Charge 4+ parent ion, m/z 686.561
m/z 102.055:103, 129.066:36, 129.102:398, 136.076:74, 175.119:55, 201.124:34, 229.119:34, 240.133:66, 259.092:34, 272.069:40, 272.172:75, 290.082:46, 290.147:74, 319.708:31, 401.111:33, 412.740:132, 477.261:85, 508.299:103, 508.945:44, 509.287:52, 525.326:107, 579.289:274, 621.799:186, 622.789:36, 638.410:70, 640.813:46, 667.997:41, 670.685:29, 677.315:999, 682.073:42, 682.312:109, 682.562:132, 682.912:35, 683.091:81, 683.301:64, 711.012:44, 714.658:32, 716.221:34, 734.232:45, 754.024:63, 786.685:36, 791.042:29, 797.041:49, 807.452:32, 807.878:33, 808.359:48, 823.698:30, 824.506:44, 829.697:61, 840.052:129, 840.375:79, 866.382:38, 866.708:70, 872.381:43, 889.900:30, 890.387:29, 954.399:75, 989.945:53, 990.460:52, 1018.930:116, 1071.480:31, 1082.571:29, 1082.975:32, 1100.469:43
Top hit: KQESEYGSGYGGRSEYEEKPSYGR
Estimated confidence: 99%
PTMs: none | Chemical formula: C117H171N33O44 | Calculated mass: 2742.2158 Da | Bonds covered: 11 of 23 | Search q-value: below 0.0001 | Measured neutral mass: 2742.215 Da
Labelled peaks: y1 (175.119), y5 (579.289), y5++ (290.147), y14++ (807.878), y18++ (989.945), y19++ (1071.480), y19+++ (714.658), y21+++ (786.685), y22+++ (829.697), y23+++ (872.381), b15++ (808.359), b17++ (954.399), b18++ (1018.930), b19++ (1082.975), b2-NH3 (240.133), precursor-NH3++++ (682.312), imm E (102.055), imm Y (136.076), precursor-NH3++++ isotope (682.562)

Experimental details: Sample conditions: material: tempeh; extract: SDS lysate, S-Trap tryptic peptides. The digestion used trypsin. Recorded with HCD fragmentation (instrument: Orbitrap Exploris 480).